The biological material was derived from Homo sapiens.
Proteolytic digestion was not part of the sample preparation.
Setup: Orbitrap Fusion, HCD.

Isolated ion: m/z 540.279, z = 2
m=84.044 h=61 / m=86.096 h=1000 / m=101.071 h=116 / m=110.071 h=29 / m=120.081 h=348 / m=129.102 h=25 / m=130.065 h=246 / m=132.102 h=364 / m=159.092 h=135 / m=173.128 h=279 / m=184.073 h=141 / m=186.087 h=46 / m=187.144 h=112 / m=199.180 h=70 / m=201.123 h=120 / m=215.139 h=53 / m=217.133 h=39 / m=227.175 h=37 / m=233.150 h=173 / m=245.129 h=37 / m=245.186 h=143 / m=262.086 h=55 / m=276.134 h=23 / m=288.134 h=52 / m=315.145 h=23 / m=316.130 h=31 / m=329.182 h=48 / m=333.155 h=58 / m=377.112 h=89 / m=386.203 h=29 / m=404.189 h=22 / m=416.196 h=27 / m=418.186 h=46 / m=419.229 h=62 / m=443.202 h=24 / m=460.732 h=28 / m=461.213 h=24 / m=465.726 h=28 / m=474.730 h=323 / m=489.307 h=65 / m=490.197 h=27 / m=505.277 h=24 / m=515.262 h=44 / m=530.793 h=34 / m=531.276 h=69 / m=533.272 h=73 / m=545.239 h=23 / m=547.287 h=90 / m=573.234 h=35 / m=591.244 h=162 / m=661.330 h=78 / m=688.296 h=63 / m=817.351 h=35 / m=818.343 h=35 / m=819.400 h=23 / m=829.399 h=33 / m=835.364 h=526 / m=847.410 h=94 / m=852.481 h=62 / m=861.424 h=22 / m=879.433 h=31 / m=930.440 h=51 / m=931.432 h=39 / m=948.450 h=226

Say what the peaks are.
{"84.044": "imm. Q-NH3", "86.096": "imm. L/I", "101.071": "imm. Q", "120.081": "imm. F", "132.102": "y1", "159.092": "imm. W", "173.128": "a2", "186.087": "internal QG", "201.123": "b2", "215.139": "y2-H2O", "233.150": "y2", "276.134": "internal FQ", "288.134": "internal WT", "315.145": "internal QW", "329.182": "b3", "333.155": "internal QGF", "386.203": "b4", "416.196": "internal QWT", "419.229": "y3", "461.213": "internal QGFQ", "505.277": "a5", "515.262": "b5-H2O", "531.276": "prec-H2O^2", "533.272": "b5", "547.287": "y4", "661.330": "b6", "829.399": "b7-H2O", "847.410": "b7", "861.424": "y7-H2O", "879.433": "y7", "930.440": "b8-H2O", "931.432": "b8-NH3", "948.450": "b8"}

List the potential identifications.
TVQGFQWTL
Match probability: 0.85
Also possible: QGFLSQWTL, probability 0.10
Different peptides fit this precursor.

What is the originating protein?
NBPF family member NBPF3 (NBPF3, Q9H094), residues 6 to 14.

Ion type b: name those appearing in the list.
b2, b3, b4, b5, b6, b7 and b8.

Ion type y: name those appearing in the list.
y1, y2, y3, y4 and y7.